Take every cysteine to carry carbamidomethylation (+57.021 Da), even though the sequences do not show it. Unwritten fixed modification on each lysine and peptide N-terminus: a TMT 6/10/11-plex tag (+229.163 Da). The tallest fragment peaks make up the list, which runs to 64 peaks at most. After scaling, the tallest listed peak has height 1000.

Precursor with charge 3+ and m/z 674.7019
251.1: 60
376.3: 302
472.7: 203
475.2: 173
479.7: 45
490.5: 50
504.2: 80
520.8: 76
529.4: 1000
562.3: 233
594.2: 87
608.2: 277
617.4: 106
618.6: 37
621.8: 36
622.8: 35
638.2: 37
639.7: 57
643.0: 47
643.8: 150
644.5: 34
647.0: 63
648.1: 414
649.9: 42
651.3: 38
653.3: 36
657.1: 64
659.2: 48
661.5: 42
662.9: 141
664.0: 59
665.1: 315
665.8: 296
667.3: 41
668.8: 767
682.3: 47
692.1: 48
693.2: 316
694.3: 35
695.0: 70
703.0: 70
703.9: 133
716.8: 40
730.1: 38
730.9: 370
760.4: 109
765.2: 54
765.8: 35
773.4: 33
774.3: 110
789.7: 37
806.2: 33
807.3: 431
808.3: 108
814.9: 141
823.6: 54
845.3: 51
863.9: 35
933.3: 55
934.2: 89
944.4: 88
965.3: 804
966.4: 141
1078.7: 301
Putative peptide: ISFCLDIHNMSVK
Conf.: confident
Molecular formula: C84[13C]8H150N20[15N]2O24S2; Calculated monoisotopic mass: 2021.0844 Da; Matched intensity: 64%; Cleavages seen: 8 of 12; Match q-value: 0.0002; Protein's organism: Mus musculus; Residues whose order the peaks leave open: I1-C4, L5-D6
Marked peaks: 376.3 y1+ | 475.2 y2+ | 562.3 y3+ | 693.2 y4+ | 807.3 y5+ | 944.4 y6+ | 472.7 y6++ | 529.4 y7++ | 643.8 y9++ | 965.3 b6+ | 608.2 b8++ | 665.1 b9++ | 730.9 b10++ | 774.3 b11++ | 814.9 b12-H2O++ | 668.8 p-H2O+++ | 694.3 y4+ 13C | 808.3 y5+ 13C | 966.4 b6+ 13C

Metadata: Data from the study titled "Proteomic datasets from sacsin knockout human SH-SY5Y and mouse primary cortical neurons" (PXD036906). The biological material was derived from Mus musculus. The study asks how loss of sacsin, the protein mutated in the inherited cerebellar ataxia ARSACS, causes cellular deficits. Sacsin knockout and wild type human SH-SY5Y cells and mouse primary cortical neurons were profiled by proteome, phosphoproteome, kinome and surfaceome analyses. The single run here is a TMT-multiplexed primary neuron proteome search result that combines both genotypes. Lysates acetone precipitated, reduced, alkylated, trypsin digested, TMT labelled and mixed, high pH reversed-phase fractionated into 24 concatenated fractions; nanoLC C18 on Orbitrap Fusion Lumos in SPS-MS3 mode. enzyme=trypsin. The peptide ions were fragmented by CID. Low-resolution MS/MS; allow 0.5 m/z on fragment masses.